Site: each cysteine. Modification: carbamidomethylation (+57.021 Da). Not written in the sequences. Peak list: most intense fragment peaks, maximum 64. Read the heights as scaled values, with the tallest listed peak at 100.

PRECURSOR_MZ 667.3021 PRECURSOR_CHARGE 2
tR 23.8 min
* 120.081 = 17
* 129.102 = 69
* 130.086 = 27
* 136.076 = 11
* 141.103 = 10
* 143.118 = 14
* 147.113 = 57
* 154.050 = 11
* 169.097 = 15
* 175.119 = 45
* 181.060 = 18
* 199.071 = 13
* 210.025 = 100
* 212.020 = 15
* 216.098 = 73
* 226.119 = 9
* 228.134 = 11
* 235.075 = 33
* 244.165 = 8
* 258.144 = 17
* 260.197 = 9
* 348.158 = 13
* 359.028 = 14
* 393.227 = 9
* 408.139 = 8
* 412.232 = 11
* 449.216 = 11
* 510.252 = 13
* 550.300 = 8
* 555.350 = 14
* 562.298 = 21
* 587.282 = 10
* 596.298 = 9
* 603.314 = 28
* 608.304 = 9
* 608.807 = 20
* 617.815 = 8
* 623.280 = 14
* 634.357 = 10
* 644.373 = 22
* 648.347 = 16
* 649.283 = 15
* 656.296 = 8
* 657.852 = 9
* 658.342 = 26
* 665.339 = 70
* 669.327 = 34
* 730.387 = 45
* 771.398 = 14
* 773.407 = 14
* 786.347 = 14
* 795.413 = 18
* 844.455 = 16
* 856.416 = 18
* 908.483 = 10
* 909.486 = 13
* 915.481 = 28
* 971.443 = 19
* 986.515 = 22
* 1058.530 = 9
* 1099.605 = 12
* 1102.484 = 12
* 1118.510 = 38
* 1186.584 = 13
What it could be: {"SQFDSLEDHQK": "confident, 99%"}
Mass error: -3.7 ppm
Intensity explained: 28%
Bond coverage: 6 of 10
Measured neutral mass: 1332.590 Da
Marked peaks: {"120.081": "immonium F", "129.102": "y1-H2O", "130.086": "y1-NH3", "147.113": "y1", "199.071": "b2-NH3", "216.098": "b2", "258.144": "y2-NH3", "412.232": "y3", "656.296": "y5", "856.416": "y7", "971.443": "y8", "1118.510": "y9"}
Another precursor seems to contribute: RYELPAPSSGQK, 2+, precursor 666.85. Ions: b3 449.216, b4 562.298, b6 730.387, y8 771.398, b10 1058.530, b11 1186.584

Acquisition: This sample is of Homo sapiens origin. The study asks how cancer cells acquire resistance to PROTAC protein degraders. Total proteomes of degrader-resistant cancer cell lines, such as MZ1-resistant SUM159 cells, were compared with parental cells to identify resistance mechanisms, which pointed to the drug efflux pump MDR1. The sample: strain: SUM159; material: cancer cells; resistance: MZ1-resistant; extract: total proteome. Enzyme: trypsin. Fragmented by HCD.